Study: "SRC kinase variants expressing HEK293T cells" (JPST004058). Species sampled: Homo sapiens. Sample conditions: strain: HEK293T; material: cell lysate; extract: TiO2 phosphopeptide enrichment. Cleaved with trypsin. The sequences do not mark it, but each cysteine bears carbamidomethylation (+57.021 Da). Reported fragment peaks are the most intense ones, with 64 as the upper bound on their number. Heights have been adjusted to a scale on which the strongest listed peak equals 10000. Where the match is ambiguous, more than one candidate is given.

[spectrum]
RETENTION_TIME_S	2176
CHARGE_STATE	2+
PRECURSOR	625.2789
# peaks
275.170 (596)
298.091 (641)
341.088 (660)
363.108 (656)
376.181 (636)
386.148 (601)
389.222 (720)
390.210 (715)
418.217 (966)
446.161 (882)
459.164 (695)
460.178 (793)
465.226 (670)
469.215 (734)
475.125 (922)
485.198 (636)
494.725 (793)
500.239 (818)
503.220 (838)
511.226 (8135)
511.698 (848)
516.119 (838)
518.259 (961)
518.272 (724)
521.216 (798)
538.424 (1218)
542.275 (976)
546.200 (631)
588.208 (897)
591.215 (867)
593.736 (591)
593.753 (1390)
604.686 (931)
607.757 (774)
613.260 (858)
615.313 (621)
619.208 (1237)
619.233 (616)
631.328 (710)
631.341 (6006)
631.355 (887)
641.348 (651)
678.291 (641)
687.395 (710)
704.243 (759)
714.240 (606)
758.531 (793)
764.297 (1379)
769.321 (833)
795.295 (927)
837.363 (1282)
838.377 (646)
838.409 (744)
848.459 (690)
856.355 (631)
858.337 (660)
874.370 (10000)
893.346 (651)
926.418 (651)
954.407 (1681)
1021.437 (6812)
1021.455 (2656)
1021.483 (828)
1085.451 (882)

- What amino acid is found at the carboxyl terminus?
  The residue is lysine (K).

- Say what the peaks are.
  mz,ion
275.17,y2
389.22,y3
518.26,y4
631.34,y5
874.37,y6
1021.44,y7
511.23,y7++
376.18,b3
619.21,b4
500.24,y4-H2O
856.36,y6-H2O
1085.45,b8-H2O

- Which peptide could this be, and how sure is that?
  DIFY(ph)IENQK (prob. 0.99)

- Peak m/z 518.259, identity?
  Ion: y4. m/z: 518.259. Corresponds to the last 4 residues (ENQK), charge 1+.

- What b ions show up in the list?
  b3 and b4.